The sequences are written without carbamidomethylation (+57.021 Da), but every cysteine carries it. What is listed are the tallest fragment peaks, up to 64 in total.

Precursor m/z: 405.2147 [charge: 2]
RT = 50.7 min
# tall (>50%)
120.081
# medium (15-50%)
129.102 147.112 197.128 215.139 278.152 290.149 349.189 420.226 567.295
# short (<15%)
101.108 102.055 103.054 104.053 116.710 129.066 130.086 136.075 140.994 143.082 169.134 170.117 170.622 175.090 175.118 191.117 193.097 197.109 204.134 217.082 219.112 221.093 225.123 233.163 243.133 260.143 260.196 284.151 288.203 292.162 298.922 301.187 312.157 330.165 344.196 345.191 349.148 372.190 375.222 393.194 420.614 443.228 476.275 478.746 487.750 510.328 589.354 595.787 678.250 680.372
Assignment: EIFAAMK
ID confidence: secure, 99%
Competing matches: none in contention
PTMs: none
Chemical formula: C37H60N8O10S
Calculated mass: 808.4153 Da
Mass error: -0.6 ppm
Intensity explained: 76%
Cleavages seen: 6 of 6
Residues whose order the peaks leave open: none
Fragment annotation:
120.081	immonium F
567.295	y5
420.226	y4
215.139	a2
349.189	y3
147.112	y1
278.152	y2
290.149	int FAA
129.102	y1-H2O
219.112	int FA
372.190	b3-H2O
130.086	y1-NH3
284.151	y5^2
191.117	int FA-CO
225.123	b2-H2O
104.053	immonium M
443.228	b4-H2O
102.055	a1
260.143	y2-H2O
243.133	b2
680.372	y6
143.082	int AA
101.108	immonium K

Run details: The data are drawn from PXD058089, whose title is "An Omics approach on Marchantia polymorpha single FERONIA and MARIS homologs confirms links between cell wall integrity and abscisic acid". Organism of origin: Marchantia polymorpha. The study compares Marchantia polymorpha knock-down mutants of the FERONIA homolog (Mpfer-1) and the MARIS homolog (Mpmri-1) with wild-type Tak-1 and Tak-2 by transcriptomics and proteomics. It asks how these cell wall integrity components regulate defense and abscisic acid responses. Experimental condition: run type: fraction series; material: thallus with rhizoids; pooled conditions: Tak-1, Tak-2, Mpfer-1, Mpmri-1; extract: strong cation exchange fractionation; fraction: SCX fraction 6. The protease used was trypsin. The instrument was Q Exactive Plus, and the fragmentation method was HCD.